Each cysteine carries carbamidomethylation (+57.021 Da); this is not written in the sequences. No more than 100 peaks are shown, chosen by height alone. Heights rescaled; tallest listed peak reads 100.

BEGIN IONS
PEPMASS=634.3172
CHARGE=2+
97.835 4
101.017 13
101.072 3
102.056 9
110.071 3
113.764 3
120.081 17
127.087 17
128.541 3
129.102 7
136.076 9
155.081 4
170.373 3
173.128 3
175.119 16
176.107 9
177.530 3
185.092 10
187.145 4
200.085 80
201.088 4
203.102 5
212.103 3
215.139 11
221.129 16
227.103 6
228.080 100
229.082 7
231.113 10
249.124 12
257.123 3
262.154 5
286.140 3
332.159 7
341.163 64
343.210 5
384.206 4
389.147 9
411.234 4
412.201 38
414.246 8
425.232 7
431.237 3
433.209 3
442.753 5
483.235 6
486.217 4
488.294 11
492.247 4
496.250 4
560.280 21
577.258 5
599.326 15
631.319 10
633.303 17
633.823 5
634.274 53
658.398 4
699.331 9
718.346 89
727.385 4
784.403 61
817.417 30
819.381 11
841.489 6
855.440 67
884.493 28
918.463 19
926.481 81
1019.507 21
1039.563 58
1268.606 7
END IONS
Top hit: FTTTVSAEQQR
Posterior probability: 99%
Modified residues: none
Chemical formula: C53H86N16O20
Precursor error: -0.5 ppm
Ion assignments: 718.346 = y6, 817.417 = y7, 560.280 = y4, 1019.507 = y9, 918.463 = y8, 120.081 = immonium F, 175.119 = y1, 221.129 = a2, 249.124 = b2, 819.381 = b8-18, 631.319 = y5, 231.113 = b2-18, 102.056 = immonium E, 332.159 = b3-18, 431.237 = y3, 433.209 = b4-18, 101.072 = immonium Q

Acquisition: The specimen is from Pseudomonas aeruginosa BWHPSA046. Sample details: strain: PAO1; material: total cell lysate; extract: streptavidin enrichment of desthiobiotin-clicked proteins. Proteolytic enzyme: trypsin. Spectrometer: Q Exactive Plus. The peak lists were processed by MaxQuant, which moves fragments of known charge to their 1+ m/z.